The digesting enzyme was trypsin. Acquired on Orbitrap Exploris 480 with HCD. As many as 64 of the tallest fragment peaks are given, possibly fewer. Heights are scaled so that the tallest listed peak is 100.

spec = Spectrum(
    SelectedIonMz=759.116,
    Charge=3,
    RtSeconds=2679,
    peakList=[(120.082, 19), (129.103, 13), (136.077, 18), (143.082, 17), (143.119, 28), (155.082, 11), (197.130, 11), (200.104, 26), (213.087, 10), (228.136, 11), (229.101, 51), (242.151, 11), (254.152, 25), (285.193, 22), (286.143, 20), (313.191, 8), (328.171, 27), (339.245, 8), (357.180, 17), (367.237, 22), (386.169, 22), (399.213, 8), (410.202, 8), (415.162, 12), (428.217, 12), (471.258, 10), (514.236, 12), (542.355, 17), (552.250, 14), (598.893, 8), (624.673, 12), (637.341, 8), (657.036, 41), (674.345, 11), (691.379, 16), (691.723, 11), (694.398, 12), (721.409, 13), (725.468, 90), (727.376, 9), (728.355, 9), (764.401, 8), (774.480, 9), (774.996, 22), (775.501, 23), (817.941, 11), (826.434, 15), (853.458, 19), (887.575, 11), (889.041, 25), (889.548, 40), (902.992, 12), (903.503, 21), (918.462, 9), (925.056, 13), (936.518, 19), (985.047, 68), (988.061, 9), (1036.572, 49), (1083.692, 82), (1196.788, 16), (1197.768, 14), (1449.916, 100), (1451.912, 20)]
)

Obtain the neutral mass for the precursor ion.
2274.326 Da, found by subtracting 1.00728 from the m/z and multiplying the difference by 3.

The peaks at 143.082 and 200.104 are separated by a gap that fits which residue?
The peaks are 57.022 apart, matching glycine (G) with residue mass 57.021.

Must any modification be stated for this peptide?
No, there is none to report.

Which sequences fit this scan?
AAGIDAPMVPGVLPVLSLASIKR, 99%

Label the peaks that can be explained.
y7 774.480, y8 887.575, y10 1083.692, y10^2 542.355, y11 1196.788, y11^2 598.893, y14 1449.916, y14^2 725.468, y15^2 774.996, y17^2 889.041, b2 143.082, b3 200.104, b4 313.191, b5 428.217, b9 826.434, b5-H2O 410.202, a4 285.193, int AGI 242.151, int VPG 254.152, int GID 286.143, int PMV 328.171, int AGID 357.180, int PGVL 367.237, y15^2 iso1 775.501, y17^2 iso1 889.548

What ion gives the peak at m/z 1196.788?
The peak at m/z 1196.788 is assigned to y11, which represents the last 11 residues (LPVLSLASIKR), charge 1+.

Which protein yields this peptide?
Methylenetetrahydrofolate reductase (metF, A0A4P6HMD2, Solidesulfovibrio carbinolicus), residues 196 to 218.